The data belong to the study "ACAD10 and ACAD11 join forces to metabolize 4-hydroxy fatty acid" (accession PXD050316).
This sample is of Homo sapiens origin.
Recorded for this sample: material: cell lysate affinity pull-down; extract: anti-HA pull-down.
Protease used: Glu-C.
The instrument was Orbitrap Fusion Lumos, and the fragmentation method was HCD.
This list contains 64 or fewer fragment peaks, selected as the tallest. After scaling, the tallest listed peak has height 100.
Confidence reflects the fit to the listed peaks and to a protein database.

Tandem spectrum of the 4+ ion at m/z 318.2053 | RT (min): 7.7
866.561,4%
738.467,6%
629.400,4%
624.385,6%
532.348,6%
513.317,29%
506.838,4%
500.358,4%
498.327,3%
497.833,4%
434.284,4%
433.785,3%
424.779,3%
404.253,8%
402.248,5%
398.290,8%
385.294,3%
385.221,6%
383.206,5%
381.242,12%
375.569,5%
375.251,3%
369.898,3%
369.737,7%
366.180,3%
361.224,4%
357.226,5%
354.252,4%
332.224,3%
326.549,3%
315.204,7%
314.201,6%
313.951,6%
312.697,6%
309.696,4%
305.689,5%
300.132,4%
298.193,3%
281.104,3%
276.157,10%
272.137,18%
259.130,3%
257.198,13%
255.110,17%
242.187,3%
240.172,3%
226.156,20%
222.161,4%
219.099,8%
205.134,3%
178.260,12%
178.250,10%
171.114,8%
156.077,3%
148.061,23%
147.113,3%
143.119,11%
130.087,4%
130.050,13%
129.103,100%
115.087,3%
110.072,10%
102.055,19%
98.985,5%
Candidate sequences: {"DRLKPKKKEK": "tentative, 50%", "KDRLKPKKKE": "tentative, 40%"}
The evidence is split between these peptides.
Peak annotations (top candidate):
866.561,4% (b7)
738.467,6% (b6)
629.400,4% (n/a)
624.385,6% (n/a)
532.348,6% (y4)
513.317,29% (b4)
506.838,4% (n/a)
500.358,4% (n/a)
498.327,3% (n/a)
497.833,4% (b8²⁺)
434.284,4% (n/a)
433.785,3% (b7²⁺)
424.779,3% (b7-H2O²⁺)
404.253,8% (y3)
402.248,5% (n/a)
398.290,8% (int RLK)
385.294,3% (int KKK)
385.221,6% (b3)
383.206,5% (n/a)
381.242,12% (n/a)
375.569,5% (n/a)
375.251,3% (n/a)
369.898,3% (n/a)
369.737,7% (b6²⁺)
366.180,3% (n/a)
361.224,4% (b6-NH3²⁺)
357.226,5% (a3)
354.252,4% (int KPK)
332.224,3% (b8³⁺)
326.549,3% (n/a)
315.204,7% (n/a)
314.201,6% (p-NH3⁴⁺ iso1)
313.951,6% (p-NH3⁴⁺)
312.697,6% (n/a)
309.696,4% (n/a)
305.689,5% (b5²⁺)
300.132,4% (n/a)
298.193,3% (n/a)
281.104,3% (n/a)
276.157,10% (y2)
272.137,18% (b2)
259.130,3% (y2-NH3)
257.198,13% (n/a)
255.110,17% (b2-NH3)
242.187,3% (n/a)
240.172,3% (n/a)
226.156,20% (n/a)
222.161,4% (n/a)
219.099,8% (n/a)
205.134,3% (n/a)
178.260,12% (n/a)
178.250,10% (n/a)
171.114,8% (n/a)
156.077,3% (n/a)
148.061,23% (n/a)
147.113,3% (y1)
143.119,11% (n/a)
130.087,4% (y1-NH3)
130.050,13% (n/a)
129.103,100% (y1-H2O)
115.087,3% (n/a)
110.072,10% (n/a)
102.055,19% (imm(E))
98.985,5% (n/a)